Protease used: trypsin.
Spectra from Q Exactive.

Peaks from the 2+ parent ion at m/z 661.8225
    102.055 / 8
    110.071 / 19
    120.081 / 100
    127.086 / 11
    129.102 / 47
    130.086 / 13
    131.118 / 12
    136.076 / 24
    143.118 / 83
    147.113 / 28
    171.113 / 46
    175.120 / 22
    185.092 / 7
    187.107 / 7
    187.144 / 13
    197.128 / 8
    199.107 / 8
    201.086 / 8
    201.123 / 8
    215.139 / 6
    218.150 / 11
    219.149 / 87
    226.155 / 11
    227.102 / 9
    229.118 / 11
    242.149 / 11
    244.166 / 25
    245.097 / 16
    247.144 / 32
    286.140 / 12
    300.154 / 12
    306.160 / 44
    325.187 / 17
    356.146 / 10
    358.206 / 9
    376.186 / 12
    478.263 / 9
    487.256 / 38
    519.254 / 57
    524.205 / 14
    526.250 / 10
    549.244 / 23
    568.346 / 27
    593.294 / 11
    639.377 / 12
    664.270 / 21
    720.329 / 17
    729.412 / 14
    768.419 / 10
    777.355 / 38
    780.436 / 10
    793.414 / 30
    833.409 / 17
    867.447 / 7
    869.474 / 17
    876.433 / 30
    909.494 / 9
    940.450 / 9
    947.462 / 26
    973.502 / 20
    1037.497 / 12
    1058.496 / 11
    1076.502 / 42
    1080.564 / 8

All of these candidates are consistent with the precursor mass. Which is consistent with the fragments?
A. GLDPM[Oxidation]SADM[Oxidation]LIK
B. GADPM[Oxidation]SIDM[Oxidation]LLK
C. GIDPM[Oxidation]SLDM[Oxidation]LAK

Chosen: C (GIDPM[Oxidation]SLDM[Oxidation]LAK). A count of matched b and y ions gives 7 for A, 1 for B and 10 for C.

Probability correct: 0.99
Ion assignments: {"147.113": "y(1) +K", "218.150": "y(2) +A", "478.263": "y(4) +M[Oxidation]L", "593.294": "y(5) +D", "793.414": "y(7) +SL", "940.450": "y(8) +M[Oxidation]", "1037.497": "y(9) +P", "519.254": "y(9)++", "171.113": "b(2) +GI", "286.140": "b(3) +D", "129.102": "y(1)-H2O", "130.086": "y(1)-NH3", "201.123": "y(2)-NH3", "729.412": "y(7)-CH4SO", "973.502": "y(9)-CH4SO", "487.256": "y(9)-CH4SO++", "143.118": "a(2)"}